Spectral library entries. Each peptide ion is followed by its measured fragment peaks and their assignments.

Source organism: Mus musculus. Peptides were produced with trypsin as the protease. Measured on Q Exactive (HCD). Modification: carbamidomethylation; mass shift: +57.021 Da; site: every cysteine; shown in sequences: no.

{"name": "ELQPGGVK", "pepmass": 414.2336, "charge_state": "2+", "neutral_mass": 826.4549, "peakList": {"70.07": [100, "imm(P)"],"72.08": [16, "imm(V)"],"84.04": [2, "imm(E-H2O)"],"84.08": [8, "imm(K-NH3)"],"86.10": [5, "imm(L/I)"],"87.06": 3,"101.07": [2, "imm(Q)"],"129.10": [10, "y_1-H2O"],"130.09": [9, "y_1-NH3"],"147.11": [12, "y_1"],"186.12": 2,"197.13": 1,"199.11": 24,"206.72": 2,"206.73": 3,"214.12": [1, "internal-GGV"],"215.14": [1, "a_2"],"225.12": [2, "b_2-H2O"],"226.08": 1,"227.10": 21,"238.12": 2,"242.15": [6, "internal-LQ"],"243.11": 5,"246.18": [3, "y_2"],"340.19": 4,"342.18": 2,"343.20": [3, "a_3"],"353.18": [3, "b_3-H2O"],"356.19": 7,"360.22": [8, "y_4"],"371.19": [2, "b_3"],"427.27": 1,"454.23": 1,"455.26": 1,"467.23": 2,"468.24": [3, "b_4"],"470.27": 3,"471.25": 5,"485.24": 2,"488.28": 5,"565.26": [2, "b_6-NH3"],"582.29": [3, "b_6"],"584.30": 1,"590.32": 1,"601.37": 13,"712.40": 2,"730.41": 8}}
Assignment confidence: 95%

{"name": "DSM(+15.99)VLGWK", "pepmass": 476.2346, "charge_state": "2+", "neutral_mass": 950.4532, "peakList": {"70.07": 8,"72.08": [9, "imm(V)"],"74.06": 3,"84.04": 5,"84.08": [12, "imm(K-NH3)"],"86.10": [23, "imm(L/I)"],"87.04": 7,"88.04": [17, "a_1"],"89.06": 100,"101.07": 2,"102.05": 3,"104.11": 2,"110.07": 3,"120.05": 4,"120.08": 6,"129.10": [14, "y_1-H2O"],"130.05": 6,"130.09": [12, "y_1-NH3"],"131.07": 5,"133.09": 96,"136.08": 3,"147.11": [22, "y_1"],"154.05": 3,"155.08": 6,"157.06": 4,"159.09": [10, "imm(W)"],"175.07": [14, "a_2"],"175.10": 2,"175.12": 5,"177.11": 29,"201.12": 9,"203.07": [4, "b_2"],"204.94": 23,"213.16": 2,"216.11": 3,"219.12": 3,"219.15": 2,"221.14": 5,"229.12": 4,"235.07": 4,"248.16": 3,"268.09": 3,"302.89": 2,"332.09": [6, "b_3-H2O"],"333.19": [8, "y_2"],"343.21": 4,"347.23": 3,"350.10": [11, "b_3"],"359.16": 2,"371.23": 2,"373.16": 3,"376.19": 2,"377.72": 2,"386.72": 2,"390.21": [19, "y_3"],"435.73": 2,"444.23": [5, "prec-CH4SO(2+)"],"459.28": 8,"503.30": [17, "y_4"],"553.30": 3,"602.36": [12, "y_5"],"685.40": [4, "y_6-CH4SO"],"722.41": 4,"749.40": [2, "y_6"]}}
Assignment confidence: 99%

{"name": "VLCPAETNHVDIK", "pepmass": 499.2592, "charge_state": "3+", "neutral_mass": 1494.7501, "peakList": {"110.07": [11, "imm(H)"],"115.09": 5,"120.08": 31,"129.07": 6,"129.10": [63, "y_1-H2O"],"130.09": [32, "y_1-NH3"],"131.12": 14,"133.04": [31, "imm(C(cam))"],"136.08": 22,"141.07": 6,"141.10": 12,"143.12": 30,"147.11": [36, "y_1"],"157.10": 6,"159.08": 9,"169.10": 15,"175.12": 23,"185.09": 6,"185.16": [45, "a_2"],"187.07": 8,"190.95": 7,"201.09": 5,"201.12": 19,"204.35": 100,"213.16": [14, "b_2"],"215.14": 5,"229.12": 6,"242.19": [6, "y_2-H2O"],"260.20": [34, "y_2"],"267.15": 8,"288.20": 5,"302.87": 11,"309.97": 14,"329.13": [8, "internal-CPA"],"375.22": [6, "y_3"],"385.22": 8,"386.22": 19,"409.89": 12,"413.69": 6,"413.72": [6, "y_7(2+)"],"426.74": 5,"429.77": 7,"432.70": 9,"442.22": 5,"453.72": 7,"471.31": 33,"512.71": 9,"513.76": [6, "y_9(2+)"],"519.27": 5,"540.29": 6,"562.29": [16, "y_10(2+)"],"611.35": [6, "y_5"],"650.29": [10, "internal-PAETNH"],"702.39": 9,"705.34": 10,"748.40": 12,"755.34": 5,"768.40": 8,"810.38": 5,"826.44": [6, "y_7"],"864.38": 13,"955.49": [8, "y_8"],"1026.52": [11, "y_9"],"1123.57": [5, "y_10"]}}
Assignment confidence: 99%

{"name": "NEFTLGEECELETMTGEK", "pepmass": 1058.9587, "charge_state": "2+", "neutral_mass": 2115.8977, "peakList": {"171.18": 4,"199.07": 4,"204.53": 100,"204.54": 7,"215.40": 4,"216.10": [14, "a_2"],"226.08": [5, "b_2-H2O"],"244.09": [30, "b_2"],"249.12": [6, "internal-FT"],"302.88": 17,"331.17": 3,"333.18": [7, "y_3"],"360.15": 5,"374.13": [6, "b_3-NH3"],"376.23": 4,"389.18": 5,"391.16": [14, "b_3"],"412.91": 4,"412.95": 4,"412.99": 4,"418.03": 4,"434.22": [11, "y_4"],"474.20": [15, "b_4-H2O"],"492.21": [6, "b_4"],"495.55": 4,"565.26": [6, "y_5"],"646.82": 4,"666.31": [18, "y_6"],"688.55": 4,"795.36": [10, "y_7"],"908.44": [7, "y_8"],"938.16": 4,"949.62": 4,"951.00": 4,"1037.48": [6, "y_9"],"1197.51": [9, "y_10"],"1512.61": [16, "y_13"],"1513.63": [17, "y_13 iso1"],"1625.70": [10, "y_14"],"1726.74": [7, "y_15"]}}
Assignment confidence: 99%

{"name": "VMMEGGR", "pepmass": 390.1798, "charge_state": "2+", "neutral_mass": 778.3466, "peakList": {"55.05": 9,"56.05": 9,"60.05": 7,"69.07": 4,"70.07": 81,"70.07": 6,"72.08": [100, "imm(V)"],"74.06": 7,"84.04": [21, "imm(E-H2O)"],"84.08": 57,"86.10": 96,"87.06": 9,"87.08": 6,"88.04": 19,"101.07": 10,"102.06": [11, "imm(E)"],"104.05": [14, "imm(M)"],"104.11": 14,"107.05": 8,"110.07": 27,"112.09": [12, "imm(R-NH3)"],"115.09": 8,"120.08": 11,"128.07": 5,"129.10": 44,"130.09": 26,"136.08": 22,"141.10": 6,"143.12": 7,"147.11": 20,"155.08": 8,"155.12": 45,"157.13": 5,"158.09": [8, "y_1-NH3"],"159.09": 8,"175.12": [43, "y_1"],"187.11": 6,"203.12": [47, "a_2"],"204.13": 13,"205.51": 64,"207.11": 5,"218.15": 5,"226.12": 5,"229.13": 5,"231.12": [12, "b_2"],"250.12": 6,"261.16": 5,"280.87": 8,"283.14": 5,"286.15": 6,"288.20": 6,"289.16": [14, "y_3"],"302.88": 12,"304.16": 6,"310.81": 5,"362.82": 6,"369.74": 4,"383.73": 5,"418.20": [11, "y_4"],"467.23": 10,"486.26": 10,"549.24": [44, "y_5"],"564.28": 12,"680.29": [10, "y_6"]}}
Assignment confidence: 99%